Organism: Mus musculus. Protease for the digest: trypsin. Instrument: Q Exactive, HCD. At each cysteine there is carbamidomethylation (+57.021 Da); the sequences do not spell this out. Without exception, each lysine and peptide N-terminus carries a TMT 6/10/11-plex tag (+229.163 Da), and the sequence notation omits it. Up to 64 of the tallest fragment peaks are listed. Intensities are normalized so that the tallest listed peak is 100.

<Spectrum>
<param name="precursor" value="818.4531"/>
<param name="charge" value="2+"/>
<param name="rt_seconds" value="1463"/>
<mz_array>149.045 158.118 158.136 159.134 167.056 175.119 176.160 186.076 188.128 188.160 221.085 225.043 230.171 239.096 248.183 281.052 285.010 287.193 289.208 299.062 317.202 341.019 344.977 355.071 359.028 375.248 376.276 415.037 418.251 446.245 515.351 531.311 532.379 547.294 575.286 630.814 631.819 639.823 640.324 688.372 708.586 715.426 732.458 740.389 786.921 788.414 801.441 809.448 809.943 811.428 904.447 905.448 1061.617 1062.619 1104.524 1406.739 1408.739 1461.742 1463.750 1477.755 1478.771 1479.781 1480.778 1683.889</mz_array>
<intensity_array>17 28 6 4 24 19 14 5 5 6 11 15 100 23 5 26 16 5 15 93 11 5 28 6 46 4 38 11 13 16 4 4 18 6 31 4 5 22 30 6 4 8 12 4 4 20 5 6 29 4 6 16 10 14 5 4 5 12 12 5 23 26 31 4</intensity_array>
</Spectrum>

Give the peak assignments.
{"whole tag": 230.171, "a1": 289.208, "b1": 317.202, "y1": 376.276, "a2": 418.251, "b2": 446.245, "y2-NH3": 515.351, "y7 2+": 531.311, "y2": 532.379, "a3": 547.294, "b3": 575.286, "b9 2+": 630.814, "b4": 688.372, "y4-NH3": 715.426, "y4": 732.458, "precursor-H2O 2+": 809.448, "precursor-NH3 2+": 809.943, "b6": 904.447, "y7": 1061.617, "b8": 1104.524}

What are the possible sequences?
SEELSEAERK (confident, 99%)

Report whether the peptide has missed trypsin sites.
The enzyme failed to cut after R9, giving a count of 1.

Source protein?
Cytoglobin (Cygb, Q9CX80), residues 16 to 25.

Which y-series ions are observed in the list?
y1, y2, y4 and y7.

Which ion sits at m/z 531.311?
Identity of m/z 531.311: y7 2+ - the last 7 residues (LSEAERK), charge 2+.